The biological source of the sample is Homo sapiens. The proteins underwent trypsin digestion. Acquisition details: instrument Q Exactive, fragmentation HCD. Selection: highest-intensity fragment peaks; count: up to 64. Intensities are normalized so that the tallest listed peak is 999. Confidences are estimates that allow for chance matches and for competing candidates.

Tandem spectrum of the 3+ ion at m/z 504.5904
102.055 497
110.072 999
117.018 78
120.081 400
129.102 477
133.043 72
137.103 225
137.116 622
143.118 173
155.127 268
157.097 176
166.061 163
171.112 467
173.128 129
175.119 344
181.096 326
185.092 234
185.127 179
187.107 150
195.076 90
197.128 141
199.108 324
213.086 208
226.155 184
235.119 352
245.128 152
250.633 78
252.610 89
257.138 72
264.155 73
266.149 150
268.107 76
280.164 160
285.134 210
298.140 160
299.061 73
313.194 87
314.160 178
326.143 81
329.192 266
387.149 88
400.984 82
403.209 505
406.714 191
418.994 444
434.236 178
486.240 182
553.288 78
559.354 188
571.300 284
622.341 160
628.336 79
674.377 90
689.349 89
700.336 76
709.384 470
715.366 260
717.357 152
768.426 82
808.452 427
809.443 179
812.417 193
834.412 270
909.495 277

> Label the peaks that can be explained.
102.055 [Imm-E], 110.072 [Imm-H], 137.116 [y1-18], 155.127 [y1], 235.119 [b2], 250.633 [b5^2+], 266.149 [int. PPA], 298.140 [int. PAE], 313.194 [y3], 314.160 [b3-18], 387.149 [int. PSSD], 403.209 [b4], 406.714 [y8^2+], 434.236 [int. PPAPA], 486.240 [b10^2+], 553.288 [b6-18], 571.300 [b6], 628.336 [y6], 700.336 [b7], 715.366 [y7], 812.417 [y8]

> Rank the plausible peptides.
HPPAPAEPSSDLASK[+8.0142]
Confidence in the match: 99%

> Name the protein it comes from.
Ribosome-binding protein 1 (RRBP1, Q9P2E9), residues 1099 to 1113.

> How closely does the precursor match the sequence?
The calculated m/z equals 504.5909; accordingly, the error equals -0.9 ppm.

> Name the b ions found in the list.
b2, b4, b5, b6, b7 and b10.

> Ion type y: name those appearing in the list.
y1, y3, y6, y7 and y8.